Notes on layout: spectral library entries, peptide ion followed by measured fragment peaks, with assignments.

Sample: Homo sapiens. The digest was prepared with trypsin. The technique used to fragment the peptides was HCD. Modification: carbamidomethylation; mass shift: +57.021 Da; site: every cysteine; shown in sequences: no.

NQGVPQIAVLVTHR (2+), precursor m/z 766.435
110.07  85 (imm H)
120.08  145
129.10  85
132.08  43
136.08  96
143.12  31
147.11  42
159.09  58
171.08  40
175.12  71 (y1)
183.15  24
201.12  25 (internal-VT)
210.03  33
226.08  64 (b2-NH3)
226.12  56 (internal-PQ)
228.13  30
232.11  51
240.13  44
241.12  29
243.11  318 (b2)
244.17  33
258.14  31
260.11  28
273.13  49
283.11  42 (b3-NH3)
286.14  37
300.13  343 (b3)
301.13  43
331.20  35
337.15  31
339.20  31 (internal-PQI)
354.17  30
371.20  101 (a4)
399.20  77 (b4)
464.19  29
469.25  35
480.77  70
512.30  32 (y4)
539.29  23
543.28  33
567.34  104 (y10++)
596.31  39
625.38  39 (y5)
652.32  24
697.36  26
724.45  27 (y6)
795.48  82 (y7)
853.45  30
908.58  43 (y8)
922.50  44
949.48  28
960.52  389
962.54  29
968.47  49
1067.54  35
1094.53  28
1095.51  48
1116.66  34 (y10-NH3)
1133.68  1000 (y10)
1163.59  33
1166.55  40
1195.68  29
1230.60  34
1289.77  84 (y12)
ID confidence: near certain, 99%

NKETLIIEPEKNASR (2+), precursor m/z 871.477
115.47  54
120.09  49
124.62  87
125.08  58
129.10  131
175.12  98 (y1)
187.40  58
209.09  64
226.12  64 (b2-NH3)
243.15  301 (b2)
277.48  58
355.16  63 (b3-NH3)
372.19  259 (b3)
382.92  87
473.24  108 (b4)
498.47  86
568.31  96 (b5-H2O)
575.32  79 (y5)
586.32  315 (b5)
685.88  122 (y12++)
699.40  494 (b6)
743.76  70
750.41  84 (y13++)
750.91  124 (y13++ 13C)
801.42  943 (y7)
812.49  136 (b7)
853.88  623
854.39  238
862.49  90
862.96  860 (prec-NH3++)
868.43  72
930.47  729 (y8)
941.53  293 (b8)
1043.55  1000 (y9)
1156.64  738 (y10)
1269.71  280 (y11)
1370.75  309 (y12)
1481.62  75
1499.80  206 (y13)
ID confidence: near certain, 99%

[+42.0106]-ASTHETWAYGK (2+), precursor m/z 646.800
110.07  372 (imm H)
127.09  88
129.10  498 (y1-H2O)
130.06  115
130.09  236 (y1-NH3)
136.08  565 (imm Y)
147.11  321 (y1)
155.08  199
159.09  115 (imm W)
165.07  106
173.09  111 (a2)
175.12  59
183.08  223 (b2-H2O)
186.12  248 (y2-H2O)
187.11  76 (y2-NH3)
201.09  69 (b2)
204.13  1000 (y2)
239.11  212 (internal-TH)
246.14  59
266.11  55
267.11  143 (internal-HE)
288.13  59 (internal-TW)
322.19  63
359.17  92 (internal-TWA)
367.20  596 (y3)
368.16  138 (internal-THE)
393.19  84
399.16  80
403.17  55
411.20  102 (a4)
421.18  172 (b4-H2O)
438.23  277 (y4)
439.19  163 (b4)
488.21  71 (internal-ETWA)
496.23  307 (y8++)
540.24  61 (a5)
546.76  85 (y9++)
550.22  166 (b5-H2O)
568.23  253 (b5)
624.31  131 (y5)
625.27  101
633.26  113
637.79  58 (prec-H2O++)
650.36  53
651.27  264 (b6-H2O)
669.28  277 (b6)
725.36  248 (y6)
726.31  74
788.33  57
797.34  56
809.35  67
819.34  62
827.37  74
836.39  60 (y7-H2O)
837.35  193 (b7-H2O)
854.40  258 (y7)
855.34  89
882.37  99
890.38  60
895.46  75
908.39  170 (b8-H2O)
926.40  174 (b8)
991.46  139 (y8)
1092.51  136 (y9)
ID confidence: near certain, 99%

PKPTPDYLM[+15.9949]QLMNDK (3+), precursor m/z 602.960
120.08  301
129.10  904 (y1-H2O)
130.09  61 (y1-NH3)
136.08  372 (imm Y)
143.12  49
147.11  156 (y1)
171.11  292
180.10  48
181.10  42
197.13  51
199.11  227
213.09  280
215.14  54
221.13  1000
226.15  347 (b2)
233.16  55
243.13  53
249.12  350
249.16  44
258.14  52
262.14  241 (y2)
276.10  61
276.15  80
355.20  63
359.15  50 (y3-NH3)
376.14  65
376.18  234 (y3)
386.21  65
389.18  67 (internal-LM[+15.9949]Q)
400.20  73 (b7++)
411.19  48 (internal-PTPD)
448.20  49 (y7++)
456.74  76 (b8++)
488.31  55
489.23  69 (internal-PDYL)
498.26  46
507.22  587 (y4)
539.28  49
568.26  51
572.80  54
575.35  57
576.80  82
585.81  351
586.30  169
594.29  56 (b10++)
620.31  334 (y5)
621.31  60
636.34  60 (b6)
661.31  52
692.32  68 (y11++)
714.39  58
715.33  218
716.32  67
730.35  62 (y6-H2O)
731.34  384 (y6-NH3)
748.36  304 (y6)
773.40  57
799.40  304 (b7)
826.35  54
831.41  391 (y7-CH4SO)
844.37  261
895.40  362 (y7)
912.48  176 (b8)
957.46  535
ID confidence: very likely, 90%

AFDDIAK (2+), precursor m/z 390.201
120.08  1000 (imm F)
129.10  149 (y1-H2O)
130.09  127 (y1-NH3)
147.11  218 (y1)
149.02  73
165.07  29
191.12  778 (a2)
200.14  55 (y2-H2O)
201.13  48 (y2-NH3)
212.10  13
217.10  13
218.15  331 (y2)
219.11  112 (b2)
229.12  22 (internal-DI)
231.06  58 (internal-DD)
235.11  28 (internal-FD-CO)
246.18  40
248.16  11
259.08  13
261.16  13
263.10  49 (internal-FD)
276.10  23
280.13  18
298.14  13
300.16  16 (internal-DIA)
316.15  41
328.18  18
331.24  167 (y3)
334.14  17 (b3)
341.70  14
344.15  219 (internal-DDI)
354.68  47 (y6++)
359.22  129
373.70  22
378.13  134 (internal-FDD)
382.71  31
393.25  67
415.18  68 (internal-DDIA)
446.26  166 (y4)
449.17  34 (b4)
463.22  40
472.26  24
491.22  20 (internal-FDDI)
506.34  61
534.26  18
543.28  21 (y5-H2O)
544.27  23 (y5-NH3)
545.27  11
561.29  866 (y5)
617.37  70
634.39  15
644.38  32
668.37  23
708.36  304 (y6)
ID confidence: near certain, 99%